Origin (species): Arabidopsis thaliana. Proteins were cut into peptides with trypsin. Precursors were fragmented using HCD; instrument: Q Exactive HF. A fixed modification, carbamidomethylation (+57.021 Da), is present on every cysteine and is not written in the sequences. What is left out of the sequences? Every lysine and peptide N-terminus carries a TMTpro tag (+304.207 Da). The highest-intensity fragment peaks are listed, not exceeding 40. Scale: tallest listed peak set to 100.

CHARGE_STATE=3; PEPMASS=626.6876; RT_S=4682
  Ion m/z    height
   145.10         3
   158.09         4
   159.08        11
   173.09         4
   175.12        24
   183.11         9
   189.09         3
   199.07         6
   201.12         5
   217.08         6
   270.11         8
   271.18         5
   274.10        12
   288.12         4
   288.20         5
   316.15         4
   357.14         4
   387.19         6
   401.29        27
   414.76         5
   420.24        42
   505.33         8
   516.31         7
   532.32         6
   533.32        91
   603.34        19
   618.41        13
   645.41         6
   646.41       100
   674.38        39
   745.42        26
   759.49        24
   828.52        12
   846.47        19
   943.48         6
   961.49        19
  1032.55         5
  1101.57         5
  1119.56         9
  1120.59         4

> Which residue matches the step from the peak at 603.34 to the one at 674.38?
The spacing comes out at 71.04. That corresponds to alanine (A), residue mass 71.04.

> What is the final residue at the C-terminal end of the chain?
Residue: arginine (R).

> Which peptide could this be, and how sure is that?
DLILSADTAASDLIR [very strong]

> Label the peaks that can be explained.
175.12: y1; 288.20: y2; 401.29: y3; 516.31: y4; 603.34: y5; 674.38: y6; 745.42: y7; 846.47: y8; 961.49: y9; 1119.56: y11; 420.24: b1; 533.32: b2; 646.41: b3; 759.49: b4; 158.09: y1-NH3; 271.18: y2-NH3; 943.48: y9-H2O; 828.52: b5-H2O; 505.33: a2; 618.41: a3; 145.10: internal TA-CO; 159.08: internal SA; 173.09: internal TA; 183.11: internal LS-H2O; 189.09: internal DT-CO; 199.07: internal DT-H2O; 201.12: internal LS; 217.08: internal DT; 270.11: internal ADT-H2O; 274.10: internal SAD; 288.12: internal ADT; 316.15: internal SDL; 387.19: internal LSAD

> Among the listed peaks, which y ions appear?
y1, y2, y3, y4, y5, y6, y7, y8, y9 and y11.

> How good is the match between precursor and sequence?
Using the theoretical m/z of 626.6883, one obtains an error of -1.1 ppm.